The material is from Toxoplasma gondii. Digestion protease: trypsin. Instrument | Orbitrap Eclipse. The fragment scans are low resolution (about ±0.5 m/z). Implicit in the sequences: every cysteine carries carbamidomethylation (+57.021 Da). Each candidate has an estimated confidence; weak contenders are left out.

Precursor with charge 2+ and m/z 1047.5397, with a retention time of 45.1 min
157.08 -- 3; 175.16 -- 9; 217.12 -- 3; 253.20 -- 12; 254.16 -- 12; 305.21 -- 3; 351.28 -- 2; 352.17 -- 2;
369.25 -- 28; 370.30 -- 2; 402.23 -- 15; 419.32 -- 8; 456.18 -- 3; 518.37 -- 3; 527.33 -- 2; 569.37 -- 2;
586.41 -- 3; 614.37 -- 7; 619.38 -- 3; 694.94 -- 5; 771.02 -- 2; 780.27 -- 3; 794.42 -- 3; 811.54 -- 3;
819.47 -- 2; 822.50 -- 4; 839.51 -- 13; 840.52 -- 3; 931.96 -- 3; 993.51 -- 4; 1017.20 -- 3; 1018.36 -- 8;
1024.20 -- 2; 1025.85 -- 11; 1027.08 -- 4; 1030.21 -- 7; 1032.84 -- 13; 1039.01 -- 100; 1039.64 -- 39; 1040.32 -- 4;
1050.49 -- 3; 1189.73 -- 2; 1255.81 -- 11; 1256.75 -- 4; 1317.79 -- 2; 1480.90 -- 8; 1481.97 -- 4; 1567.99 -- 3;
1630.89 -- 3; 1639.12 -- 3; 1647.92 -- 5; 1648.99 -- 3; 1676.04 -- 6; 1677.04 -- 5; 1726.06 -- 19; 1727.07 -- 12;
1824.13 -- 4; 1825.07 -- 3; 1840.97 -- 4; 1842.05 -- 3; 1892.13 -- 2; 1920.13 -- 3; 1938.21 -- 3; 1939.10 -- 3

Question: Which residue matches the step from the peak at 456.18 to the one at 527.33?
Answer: A gap of 71.15 fits alanine (A), residue mass 71.04.

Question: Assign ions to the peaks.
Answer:
* 175.16 = y1
* 419.32 = y3
* 518.37 = y4
* 619.38 = y5
* 1255.81 = y12
* 1480.90 = y14
* 1567.99 = y15
* 1726.06 = y17
* 1840.97 = y18
* 369.25 = b3
* 456.18 = b4
* 527.33 = b5
* 614.37 = b6
* 839.51 = b8
* 993.51 = b10
* 1189.73 = b12
* 1317.79 = b13
* 694.94 = b14 2+
* 1676.04 = b17
* 305.21 = y2-NH3
* 402.23 = y3-NH3
* 351.28 = b3-H2O
* 822.50 = b8-NH3
* 586.41 = a6
* 1647.92 = a17
* 1892.13 = a19
* 1039.01 = p-H2O 2+
* 370.30 = b3 M+1
* 840.52 = b8 M+1
* 1256.75 = y12 M+1
* 1481.97 = y14 M+1
* 1677.04 = b17 M+1
* 1727.07 = y17 M+1
* 1842.05 = y18 M+1

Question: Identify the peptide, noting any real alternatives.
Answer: RPDSASPQPGPVQASTVPFR
Assignment confidence: confident, 99%

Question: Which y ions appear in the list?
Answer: y1, y3, y4, y5, y12, y14, y15, y17 and y18.